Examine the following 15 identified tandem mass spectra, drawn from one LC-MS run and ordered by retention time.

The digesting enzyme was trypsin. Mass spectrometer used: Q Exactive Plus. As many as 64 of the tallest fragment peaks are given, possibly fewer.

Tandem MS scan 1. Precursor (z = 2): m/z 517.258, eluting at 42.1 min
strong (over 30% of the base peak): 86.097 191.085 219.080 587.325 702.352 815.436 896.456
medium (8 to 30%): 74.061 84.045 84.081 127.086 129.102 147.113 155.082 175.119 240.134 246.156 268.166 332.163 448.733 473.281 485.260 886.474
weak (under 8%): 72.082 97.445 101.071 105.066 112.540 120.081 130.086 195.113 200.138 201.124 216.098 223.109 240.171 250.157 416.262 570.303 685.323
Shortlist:
* M[Oxidation]ALDNGGLAR	0.99
Monoisotopic mass: 1032.5022 Da | Share of listed intensity explained: 72% | Residues the ladder does not order: G7-L8
Peak identities:
- y7, 702.352
- a2, 191.085
- y8, 815.436
- imm L/I, 86.097
- y6, 587.325
- b2, 219.080
- y5, 473.281
- b3, 332.163
- y1, 175.119
- y9, 886.474
- b3-CH4SO, 268.166
- y2, 246.156
- prec-CH4SO++, 485.260
- b2-CH4SO, 155.082
- y7-NH3, 685.323
- y4, 416.262
- y6-NH3, 570.303

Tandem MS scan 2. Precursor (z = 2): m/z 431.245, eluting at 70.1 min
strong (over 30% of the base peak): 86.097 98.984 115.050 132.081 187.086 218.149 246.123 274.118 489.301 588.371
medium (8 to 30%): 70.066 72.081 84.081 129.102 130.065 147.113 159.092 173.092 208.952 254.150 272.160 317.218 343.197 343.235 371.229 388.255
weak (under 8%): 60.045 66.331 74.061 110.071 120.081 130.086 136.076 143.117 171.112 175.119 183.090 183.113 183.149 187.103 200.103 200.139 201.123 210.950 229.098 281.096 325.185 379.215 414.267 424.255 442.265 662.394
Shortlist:
* SWVTAVAK	0.99
Monoisotopic mass: 860.4756 Da | Share of listed intensity explained: 65% | Residues the ladder does not order: S1-W2
Peak identities:
- a2, 246.123
- y6, 588.371
- b2, 274.118
- y2, 218.149
- y5, 489.301
- internal VTA-H2O, 254.150
- internal VTA, 272.160
- imm V, 72.081
- imm K-NH3, 84.081
- y1-H2O, 129.102
- y1, 147.113
- y3, 317.218
- y4, 388.255
- internal TAVA, 343.197
- y4-NH3, 371.229
- internal TA, 173.092
- imm W, 159.092
- y1-NH3, 130.086
- a1, 60.045
- y2-H2O, 200.139
- y2-NH3, 201.123
- internal AV, 171.112
- y7-NH3++, 379.215
- internal AV-CO, 143.117
- imm T, 74.061

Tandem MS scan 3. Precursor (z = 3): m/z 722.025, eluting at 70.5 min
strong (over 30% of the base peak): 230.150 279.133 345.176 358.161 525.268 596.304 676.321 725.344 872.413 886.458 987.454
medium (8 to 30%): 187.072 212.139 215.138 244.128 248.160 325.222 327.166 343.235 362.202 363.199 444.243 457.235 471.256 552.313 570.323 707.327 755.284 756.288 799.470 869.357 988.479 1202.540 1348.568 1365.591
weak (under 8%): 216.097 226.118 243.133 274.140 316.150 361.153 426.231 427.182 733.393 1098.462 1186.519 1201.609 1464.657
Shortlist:
* TKLNDKVYSQDFEAYNTK	0.99
Monoisotopic mass: 2163.0484 Da | Share of listed intensity explained: 56% | Residues the ladder does not order: T1-K2, N4-K6, S9-Q10, T17-K18
Peak identities:
- y3-NH3, 345.176
- b2, 230.150
- y8, 987.454
- y7, 872.413
- y5, 596.304
- y6, 725.344
- y4, 525.268
- y10, 1202.540
- y11, 1365.591
- y3, 362.202
- y2, 248.160
- internal KLND, 471.256
- internal DK, 244.128
- b3, 343.235
- b2-H2O, 212.139
- b3-H2O, 325.222
- y6-H2O, 707.327
- b7, 799.470
- y11-NH3, 1348.568
- y9-NH3, 1098.462
- y12, 1464.657
- internal SQ, 216.097

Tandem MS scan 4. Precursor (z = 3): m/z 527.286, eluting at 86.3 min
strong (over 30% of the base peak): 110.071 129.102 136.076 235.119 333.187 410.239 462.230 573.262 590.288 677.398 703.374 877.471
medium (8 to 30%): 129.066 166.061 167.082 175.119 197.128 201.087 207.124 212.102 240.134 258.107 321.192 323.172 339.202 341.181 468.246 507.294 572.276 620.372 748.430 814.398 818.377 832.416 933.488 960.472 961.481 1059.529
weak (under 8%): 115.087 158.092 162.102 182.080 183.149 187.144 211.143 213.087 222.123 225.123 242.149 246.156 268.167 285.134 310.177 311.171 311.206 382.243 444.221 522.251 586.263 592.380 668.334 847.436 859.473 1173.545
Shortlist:
* [Gln->pyro-Glu]-QKVAPLGAELQESAR	0.99
Monoisotopic mass: 1578.8366 Da | Share of listed intensity explained: 68% | Residues the ladder does not order: Q1-K2
Peak identities:
- y5, 590.288
- y4, 462.230
- y6, 703.374
- b9, 877.471
- b7, 677.398
- y3, 333.187
- b4, 410.239
- y5-NH3, 573.262
- y7, 832.416
- y1, 175.119
- b8, 748.430
- b5, 507.294
- y9 iso1, 961.481
- y9, 960.472
- b2, 240.134
- b3, 339.202
- internal QE, 258.107
- y5-H2O, 572.276
- internal PLGAE, 468.246
- y7-H2O, 814.398
- b6, 620.372
- internal GA, 129.066
- internal AE, 201.087
- b3-H2O, 321.192
- internal PL-CO, 183.149
- y4-H2O, 444.221
- a4, 382.243
- internal LQ, 242.149
- internal PL, 211.143
- y2, 246.156
- y1-NH3, 158.092
- internal VAP, 268.167
- a6, 592.380
- b2-H2O, 222.123
- b9-H2O, 859.473
- a3, 311.206

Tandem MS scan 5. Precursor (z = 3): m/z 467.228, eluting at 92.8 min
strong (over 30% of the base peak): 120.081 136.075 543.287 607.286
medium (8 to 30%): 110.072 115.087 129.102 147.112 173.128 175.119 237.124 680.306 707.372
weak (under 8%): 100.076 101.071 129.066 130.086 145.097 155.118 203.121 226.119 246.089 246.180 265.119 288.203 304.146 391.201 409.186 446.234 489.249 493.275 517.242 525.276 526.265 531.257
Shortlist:
* ATVMNYLPTSM[Oxidation]R	0.90
Monoisotopic mass: 1398.6636 Da | Share of listed intensity explained: 55% | Residues the ladder does not order: A1-N5, P8-T9, S10-M11
Peak identities:
- y5-CH4SO, 543.287
- imm Y, 136.075
- y5, 607.286
- y1, 175.119
- b6, 680.306
- y4-CH4SO, 446.234
- a2, 145.097
- y5++, 304.146
- b5, 517.242
- y3, 409.186
- a5, 489.249

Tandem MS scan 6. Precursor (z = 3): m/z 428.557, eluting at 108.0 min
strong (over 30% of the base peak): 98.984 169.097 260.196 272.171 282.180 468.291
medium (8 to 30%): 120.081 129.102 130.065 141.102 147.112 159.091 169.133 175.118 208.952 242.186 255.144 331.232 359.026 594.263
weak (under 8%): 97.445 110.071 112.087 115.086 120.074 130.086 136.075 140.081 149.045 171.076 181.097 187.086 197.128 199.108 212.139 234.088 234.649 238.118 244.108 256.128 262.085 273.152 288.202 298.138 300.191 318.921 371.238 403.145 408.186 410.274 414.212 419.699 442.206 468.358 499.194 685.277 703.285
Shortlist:
* C[Carbamidomethyl]TPTGWIPVPR	0.99
Monoisotopic mass: 1282.6492 Da | Share of listed intensity explained: 33% | Residues the ladder does not order: C1-T2, P3-W6
Peak identities:
- y4, 468.291
- y2, 272.171
- y2-NH3, 255.144
- imm W, 159.091
- y1, 175.118
- internal PTGW, 442.206
- b2, 262.085
- y3, 371.238
- b6-H2O, 685.277
- internal PTG, 256.128
- b6, 703.285
- y4++, 234.649
- b5-H2O, 499.194
- a2, 234.088
- imm R-NH3, 112.087
- internal PTG-H2O, 238.118

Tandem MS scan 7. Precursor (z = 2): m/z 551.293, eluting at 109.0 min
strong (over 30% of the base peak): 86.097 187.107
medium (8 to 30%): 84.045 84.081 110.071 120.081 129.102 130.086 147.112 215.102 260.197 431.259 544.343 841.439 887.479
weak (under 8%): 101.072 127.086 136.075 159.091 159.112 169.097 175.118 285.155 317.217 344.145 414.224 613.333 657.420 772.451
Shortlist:
* DVDDLINGIK	0.99
Monoisotopic mass: 1100.5714 Da | Share of listed intensity explained: 76% | Source protein: Exported protein IBIS1 (PBANKA_1365500, A0A509AT96) | Residues the ladder does not order: D1-V2
Peak identities:
- a2, 187.107
- imm L/I, 86.097
- y8, 887.479
- y1-H2O, 129.102
- imm K-NH3, 84.081
- y1, 147.112
- b2, 215.102
- y4, 431.259
- y1-NH3, 130.086
- y2, 260.197
- y5, 544.343
- y7, 772.451
- internal DDL, 344.145
- y6, 657.420
- internal ING, 285.155
- y3, 317.217

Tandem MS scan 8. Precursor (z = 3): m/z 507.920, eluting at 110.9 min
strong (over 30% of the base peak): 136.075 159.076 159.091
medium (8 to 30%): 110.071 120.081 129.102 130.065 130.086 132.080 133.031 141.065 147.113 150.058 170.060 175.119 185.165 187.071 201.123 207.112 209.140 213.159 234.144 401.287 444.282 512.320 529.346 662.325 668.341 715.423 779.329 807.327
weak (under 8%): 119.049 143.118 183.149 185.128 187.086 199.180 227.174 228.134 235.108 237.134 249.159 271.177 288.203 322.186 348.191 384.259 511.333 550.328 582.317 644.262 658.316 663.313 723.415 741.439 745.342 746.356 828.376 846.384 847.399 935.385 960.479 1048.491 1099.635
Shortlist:
* DAGDREYWQLLR	0.99
Monoisotopic mass: 1520.7372 Da | Share of listed intensity explained: 50% | Residues the ladder does not order: D1-A2, G3-D4, R5-E6
Peak identities:
- imm Y, 136.075
- imm W, 159.091
- a2, 159.076
- y1, 175.119
- y4, 529.346
- y10++, 668.341
- y3, 401.287
- y4-NH3, 512.320
- b7, 807.327
- y5, 715.423
- b2, 187.071
- a7, 779.329
- b6, 644.262
- y2, 288.203
- internal LL-CO, 199.180
- y8++, 582.317
- y2-NH3, 271.177
- y4-H2O, 511.333
- internal LL, 227.174
- y3-NH3, 384.259

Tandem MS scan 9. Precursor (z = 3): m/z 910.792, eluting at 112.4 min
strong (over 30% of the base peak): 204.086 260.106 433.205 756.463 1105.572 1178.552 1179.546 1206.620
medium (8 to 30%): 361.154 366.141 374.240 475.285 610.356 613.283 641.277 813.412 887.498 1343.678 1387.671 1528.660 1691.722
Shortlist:
* MQTTIKENVDNLHTSMMPLATNLK	0.90
Monoisotopic mass: 2729.3550 Da | Share of listed intensity explained: 49% | Residues the ladder does not order: M1-Q2, T4-L12, S15-M16, P18-A20, N22-K24
Peak identities:
- b2, 260.106
- y7, 756.463
- y11, 1206.620
- y10, 1105.572
- b12, 1387.671
- y8, 887.498
- y12, 1343.678
- b14++, 813.412
- y4, 475.285
- y3, 374.240
- internal PLATNL, 610.356
- b3, 361.154

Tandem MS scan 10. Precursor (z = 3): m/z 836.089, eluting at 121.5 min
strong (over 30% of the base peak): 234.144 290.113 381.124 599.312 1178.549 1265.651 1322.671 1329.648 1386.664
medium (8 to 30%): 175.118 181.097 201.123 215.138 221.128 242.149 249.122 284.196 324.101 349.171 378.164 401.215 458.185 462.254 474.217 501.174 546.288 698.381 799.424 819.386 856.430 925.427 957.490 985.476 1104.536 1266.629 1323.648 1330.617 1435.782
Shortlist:
* GLLTFETSSALGPQM[Oxidation]SATVHLDSK	0.90
Monoisotopic mass: 2505.2421 Da | Share of listed intensity explained: 45% | Residues the ladder does not order: G1-L3, T4-L11, P13-Q14, S16-A17, S23-K24
Peak identities:
- y13, 1386.664
- y5, 599.312
- y13-CH4SO, 1322.671
- y2, 234.144
- y12, 1329.648
- y12-CH4SO, 1265.651
- y3, 349.171
- b3, 284.196
- y7, 799.424
- y9, 957.490
- y6, 698.381
- y4, 462.254
- y10, 1104.536
- internal ALG, 242.149
- internal TFE, 378.164

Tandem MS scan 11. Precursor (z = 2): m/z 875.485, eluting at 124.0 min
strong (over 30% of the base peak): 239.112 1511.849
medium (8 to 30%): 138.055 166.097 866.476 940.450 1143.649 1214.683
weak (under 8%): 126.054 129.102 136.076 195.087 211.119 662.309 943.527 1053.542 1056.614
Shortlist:
* HTPSLASLSLGNNLLGR	0.90
Monoisotopic mass: 1748.9533 Da | Share of listed intensity explained: 75% | Residues the ladder does not order: H1-T2, P3-L5, S9-R17
Peak identities:
- y15, 1511.849
- b2, 239.112
- prec-H2O++, 866.476
- y12, 1214.683
- y11, 1143.649
- y9, 943.527
- y10, 1056.614
- a2, 211.119

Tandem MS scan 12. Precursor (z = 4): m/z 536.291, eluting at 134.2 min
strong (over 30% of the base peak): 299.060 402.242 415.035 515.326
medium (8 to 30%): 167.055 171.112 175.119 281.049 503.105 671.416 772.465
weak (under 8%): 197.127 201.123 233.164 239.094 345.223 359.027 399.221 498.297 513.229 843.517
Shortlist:
* AVLDVAETGTEAAAATGVIGGIR	0.90
Monoisotopic mass: 2141.1328 Da | Share of listed intensity explained: 48% | Residues the ladder does not order: A1-V2, L3-D4, A6-A15, G17-V18, G21-I22
Peak identities:
- y4, 402.242
- y5, 515.326
- b2, 171.112
- y7, 671.416
- y1, 175.119
- y8, 772.465
- b4, 399.221
- y3, 345.223
- b5, 498.297

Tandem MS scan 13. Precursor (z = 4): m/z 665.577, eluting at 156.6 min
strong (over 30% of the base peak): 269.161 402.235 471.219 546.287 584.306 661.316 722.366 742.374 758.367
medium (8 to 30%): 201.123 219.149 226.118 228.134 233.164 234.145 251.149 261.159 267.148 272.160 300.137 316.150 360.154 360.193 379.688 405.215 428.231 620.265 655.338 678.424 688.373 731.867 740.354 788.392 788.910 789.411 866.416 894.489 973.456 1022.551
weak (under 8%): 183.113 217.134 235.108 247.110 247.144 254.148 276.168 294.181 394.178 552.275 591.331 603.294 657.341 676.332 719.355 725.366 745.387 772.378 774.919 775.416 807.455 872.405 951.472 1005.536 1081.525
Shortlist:
* FFKPAMPFDLM[Oxidation]VFVTNPDGSPASK	0.90
Monoisotopic mass: 2658.2862 Da | Share of listed intensity explained: 44% | Residues the ladder does not order: F1-A5, P7-D9, L10-V14, G19-S20, P21-A22, S23-K24
Peak identities:
- y8, 758.367
- b6, 722.366
- y4, 402.235
- y6, 546.287
- y7, 661.316
- y8++, 379.688
- internal PFD, 360.154
- y2, 234.145
- internal KPAM, 428.231
- a2, 267.148
- y10, 973.456
- internal LM[Oxidation]V, 360.193
- y8-H2O, 740.354
- internal PAM, 300.137
- b16++, 951.472
- b9, 1081.525
- y9, 872.405
- b5, 591.331
- internal M[Oxidation]VF, 394.178

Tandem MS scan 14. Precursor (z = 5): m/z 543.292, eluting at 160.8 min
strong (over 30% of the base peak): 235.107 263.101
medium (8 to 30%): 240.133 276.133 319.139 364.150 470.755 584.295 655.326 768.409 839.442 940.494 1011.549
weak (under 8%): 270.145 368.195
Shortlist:
* DFTPAAQAAFQKVVAGVATALAHKYH	0.90
Monoisotopic mass: 2711.4184 Da | Share of listed intensity explained: 98% | Residues the ladder does not order: D1-F2, P4-V17, H23-K24, Y25-H26
Peak identities:
- a2, 235.107
- b2, 263.101
- y5, 655.326
- internal FQ, 276.133
- y4, 584.295
- internal PAA, 240.133
- y2, 319.139
- y6, 768.409
- y9, 1011.549
- y8, 940.494
- y8++, 470.755
- y7, 839.442
- b3, 364.150
- internal TPA, 270.145

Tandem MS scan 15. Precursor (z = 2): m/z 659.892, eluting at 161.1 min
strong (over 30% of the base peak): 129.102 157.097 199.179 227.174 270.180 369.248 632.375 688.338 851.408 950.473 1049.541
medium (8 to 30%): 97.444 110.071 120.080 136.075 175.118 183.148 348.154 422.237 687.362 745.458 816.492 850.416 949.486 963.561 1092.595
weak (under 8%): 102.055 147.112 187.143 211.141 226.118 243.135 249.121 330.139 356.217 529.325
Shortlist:
* LIEFALPLFGAK	0.99
Monoisotopic mass: 1317.7697 Da | Share of listed intensity explained: 46% | Source protein: Acyl-CoA synthetase, putative (PBANKA_1453300, A0A509ATY0) | Residues the ladder does not order: P7-L8, F9-A11
Peak identities:
- y6, 632.375
- a2, 199.179
- b2, 227.174
- y1-H2O, 129.102
- y8, 816.492
- y10, 1092.595
- y9, 963.561
- imm F, 120.080
- internal EFA, 348.154
- y7, 745.458
- y4, 422.237
- b3, 356.217
- imm E, 102.055
- y1, 147.112